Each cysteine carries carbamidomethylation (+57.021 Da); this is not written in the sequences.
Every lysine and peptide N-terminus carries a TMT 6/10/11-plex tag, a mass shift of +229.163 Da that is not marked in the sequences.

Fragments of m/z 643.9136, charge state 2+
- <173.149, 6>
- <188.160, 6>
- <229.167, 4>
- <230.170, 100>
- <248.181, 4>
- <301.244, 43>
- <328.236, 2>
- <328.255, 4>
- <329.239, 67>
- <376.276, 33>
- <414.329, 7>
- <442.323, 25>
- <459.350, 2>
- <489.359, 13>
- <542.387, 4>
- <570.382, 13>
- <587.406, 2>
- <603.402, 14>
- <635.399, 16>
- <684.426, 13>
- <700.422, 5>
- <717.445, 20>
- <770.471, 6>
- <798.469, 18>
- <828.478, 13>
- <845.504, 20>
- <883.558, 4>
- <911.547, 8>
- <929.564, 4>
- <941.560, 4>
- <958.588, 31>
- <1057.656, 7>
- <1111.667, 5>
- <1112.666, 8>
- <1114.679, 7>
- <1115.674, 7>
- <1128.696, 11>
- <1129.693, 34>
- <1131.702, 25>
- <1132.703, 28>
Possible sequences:
1) VIQNNLK (99%)
Modified residues: only the fixed ones | Backbone bonds with an ion: 6 of 6 | From protein: Nidogen-2 (NID2, Q14112) | Protein positions: 1310-1316 | Measured neutral mass: 1285.813 Da | Stretches of unproven order: none
Fragment annotation:
- cleaved tag, 230.170
- a1, 301.244
- b1, 329.239
- y1, 376.276
- a2, 414.329
- b2, 442.323
- y2, 489.359
- a3, 542.387
- b3, 570.382
- y3, 603.402
- prec-NH3^2+, 635.399
- b4, 684.426
- y4-NH3, 700.422
- y4, 717.445
- a5, 770.471
- b5, 798.469
- y5-NH3, 828.478
- y5, 845.504
- a6, 883.558
- b6, 911.547
- y6-NH3, 941.560
- y6, 958.588

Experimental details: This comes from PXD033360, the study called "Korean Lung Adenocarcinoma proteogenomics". The sample analysed here came from Homo sapiens. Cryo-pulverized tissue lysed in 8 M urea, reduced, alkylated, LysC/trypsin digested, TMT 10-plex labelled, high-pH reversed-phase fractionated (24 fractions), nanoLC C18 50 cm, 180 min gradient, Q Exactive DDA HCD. Sample conditions: material: lung tissue; clinical group: never-smoker lung adenocarcinoma without EGFR or ALK alteration; extract: tryptic peptides, high-pH reversed-phase fraction, global proteome; fraction: 18. The proteins were cleaved with trypsin. Acquired on Q Exactive with HCD.